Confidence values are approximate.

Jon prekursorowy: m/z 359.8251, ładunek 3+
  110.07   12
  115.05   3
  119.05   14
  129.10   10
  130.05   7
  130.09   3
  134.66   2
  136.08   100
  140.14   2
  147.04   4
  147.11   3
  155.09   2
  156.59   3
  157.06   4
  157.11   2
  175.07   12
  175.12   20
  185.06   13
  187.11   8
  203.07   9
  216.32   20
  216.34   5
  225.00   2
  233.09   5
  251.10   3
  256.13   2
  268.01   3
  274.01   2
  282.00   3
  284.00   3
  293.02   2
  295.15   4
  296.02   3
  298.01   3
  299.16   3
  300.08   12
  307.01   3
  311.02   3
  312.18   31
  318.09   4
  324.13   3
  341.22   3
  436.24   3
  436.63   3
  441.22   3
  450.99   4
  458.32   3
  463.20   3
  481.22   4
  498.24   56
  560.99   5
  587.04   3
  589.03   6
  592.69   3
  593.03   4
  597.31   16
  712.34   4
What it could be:
- YDSDVGEHR 0.99
Modified residues: none | Formula: C44H64N14O18 | Error: +1.1 ppm | Backbone bonds with an ion: 6 of 8
Assigned peaks: 175.12 y1, 312.18 y2, 156.59 y2 2+, 441.22 y3, 498.24 y4, 597.31 y5, 299.16 y5 2+, 712.34 y6, 157.11 y1-H2O, 295.15 y2-NH3, 481.22 y4-NH3, 251.10 a2, 175.07 int(DS-CO), 185.06 int(DS-H2O), 203.07 int(DS), 300.08 int(DSD-H2O), 318.09 int(DSD), 324.13 int(GEH), 110.07 imm H, 136.08 imm Y

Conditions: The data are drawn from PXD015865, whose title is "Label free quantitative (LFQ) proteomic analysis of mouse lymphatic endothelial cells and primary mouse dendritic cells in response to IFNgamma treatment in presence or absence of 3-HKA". The sample was taken from Mus musculus. Sample conditions: extract: total cell lysate, 1D gel bands. Enzymatic digestion was performed using trypsin. Mass spectrometer: Q Exactive.